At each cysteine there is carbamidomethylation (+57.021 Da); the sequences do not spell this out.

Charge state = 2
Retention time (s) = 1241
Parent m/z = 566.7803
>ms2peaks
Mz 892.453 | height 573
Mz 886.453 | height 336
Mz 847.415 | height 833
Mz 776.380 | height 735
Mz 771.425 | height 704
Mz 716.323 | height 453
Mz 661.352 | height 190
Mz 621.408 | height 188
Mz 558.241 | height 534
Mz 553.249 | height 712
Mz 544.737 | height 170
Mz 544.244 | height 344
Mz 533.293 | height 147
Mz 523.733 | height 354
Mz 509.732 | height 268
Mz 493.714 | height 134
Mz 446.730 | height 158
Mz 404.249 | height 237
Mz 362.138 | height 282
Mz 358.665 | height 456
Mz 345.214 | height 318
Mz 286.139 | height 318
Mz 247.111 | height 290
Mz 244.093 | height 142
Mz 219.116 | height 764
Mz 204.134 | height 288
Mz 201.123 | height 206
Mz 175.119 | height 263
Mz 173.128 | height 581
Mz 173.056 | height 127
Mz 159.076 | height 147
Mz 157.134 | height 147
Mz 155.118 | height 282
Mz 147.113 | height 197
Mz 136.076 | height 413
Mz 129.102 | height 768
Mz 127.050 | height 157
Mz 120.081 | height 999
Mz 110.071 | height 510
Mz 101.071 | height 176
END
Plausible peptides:
1) GDLADQESLGK [very strong, 99%]
Calculated monoisotopic mass: 1131.5408 Da | Error: +4.6 ppm | Share of listed intensity explained: 27% | Cleavages seen: 8 of 10 | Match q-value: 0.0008 | Protein match: Transcriptional regulatory protein (Rv0818, O53830) | Residues the ladder does not order: G1-D2, S8-L9
Fragment annotation: 101.071 (imm Q), 129.102 (y1-H2O), 147.113 (y1), 173.056 (b2), 204.134 (y2), 286.139 (b3), 404.249 (y4), 533.293 (y5), 661.352 (y6), 776.380 (y7), 847.415 (y8)

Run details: Species listed for the study: Homo sapiens and Mycobacterium tuberculosis H37Rv. Experimental condition: material: exhaled breath condensate; extract: total protein, trypsin digest. The proteins had been digested by trypsin. The data come from Q Exactive HF-X.